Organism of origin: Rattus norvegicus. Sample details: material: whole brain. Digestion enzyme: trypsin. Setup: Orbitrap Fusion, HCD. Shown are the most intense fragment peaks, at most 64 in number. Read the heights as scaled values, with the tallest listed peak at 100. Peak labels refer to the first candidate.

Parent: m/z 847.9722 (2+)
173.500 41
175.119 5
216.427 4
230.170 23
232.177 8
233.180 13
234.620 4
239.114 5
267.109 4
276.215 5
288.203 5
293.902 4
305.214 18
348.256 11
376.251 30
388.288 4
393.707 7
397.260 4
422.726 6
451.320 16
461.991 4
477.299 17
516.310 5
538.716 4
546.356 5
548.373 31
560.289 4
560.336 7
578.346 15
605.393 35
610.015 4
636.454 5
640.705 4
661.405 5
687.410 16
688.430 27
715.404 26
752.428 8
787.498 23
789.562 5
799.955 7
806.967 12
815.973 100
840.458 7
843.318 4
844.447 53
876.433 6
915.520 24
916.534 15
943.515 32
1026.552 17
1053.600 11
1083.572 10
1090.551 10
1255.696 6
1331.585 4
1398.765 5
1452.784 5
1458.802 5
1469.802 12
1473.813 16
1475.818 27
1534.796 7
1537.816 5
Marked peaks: intact tag 305.214 | a1 348.256 | b1 376.251 | b5++ 422.726 | y1 451.320 | b2 477.299 | y2 548.373 | b3-H2O 560.336 | b3 578.346 | y3 605.393 | a4 687.410 | y4-CH4SO 688.430 | b4 715.404 | y4 752.428 | y5-CH4SO 787.498 | precursor-CH4SO++ 815.973 | b5 844.447 | a6 915.520 | y6-CH4SO 916.534 | b6 943.515 | b7-CH4SO 1026.552 | y7-CH4SO 1053.600 | b8-CH4SO 1083.572 | b7 1090.551 | y9-CH4SO 1255.696
Top hit: (tmtpro)-ATTHEVM(ox)GPK(tmtpro) (prob. 0.99)
Modifications: a TMTpro tag on the N-terminus, oxidation on M7 and a TMTpro tag on K10 | Elemental formula: C61[13C]14H125N15[15N]4O22S | Calculated monoisotopic mass: 1693.9318 Da | Precursor mass error: -1.2 ppm | Intensity explained: 65% | Bond coverage: 9 of 9 | Species: Rattus norvegicus | Order not shown by the fragments: none